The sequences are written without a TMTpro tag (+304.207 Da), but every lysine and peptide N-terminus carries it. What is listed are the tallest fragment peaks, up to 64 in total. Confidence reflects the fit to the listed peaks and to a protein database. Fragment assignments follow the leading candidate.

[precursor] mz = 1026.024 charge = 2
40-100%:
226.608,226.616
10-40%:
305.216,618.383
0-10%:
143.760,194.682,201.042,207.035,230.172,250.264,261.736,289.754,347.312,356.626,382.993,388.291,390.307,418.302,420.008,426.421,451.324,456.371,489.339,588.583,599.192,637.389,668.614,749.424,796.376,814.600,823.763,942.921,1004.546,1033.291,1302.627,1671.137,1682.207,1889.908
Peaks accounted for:
  618.38 b3
  305.22 intact tag
  418.30 b1
  637.39 y3
  749.42 b4
  1302.63 y10
  489.34 b2
  390.31 a1
Candidate: LAEMYGGGESDKDA (prob. 90%)
Molecular formula: C75[13C]14H141N17[15N]4O31S; Monoisotopic mass: 2050.0174 Da; Share of listed intensity explained: 19%; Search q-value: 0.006; Source protein: Cadherin-10 (Cdh10, P70408); Location: 775-788; Taxon: Mus musculus; Residues the ladder does not order: Y5-D11, K12-A14

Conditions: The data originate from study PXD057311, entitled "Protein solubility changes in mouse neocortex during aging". The sample was prepared from Mus musculus. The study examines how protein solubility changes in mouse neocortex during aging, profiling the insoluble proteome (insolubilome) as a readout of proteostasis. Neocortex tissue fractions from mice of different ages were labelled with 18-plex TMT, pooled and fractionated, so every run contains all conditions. Sample details: run type: fraction series; material: neocortex; fraction: basic pH fraction 64. Peptides were generated by digestion with trypsin. MS2 spectra: HCD, acquired on Orbitrap Exploris 480.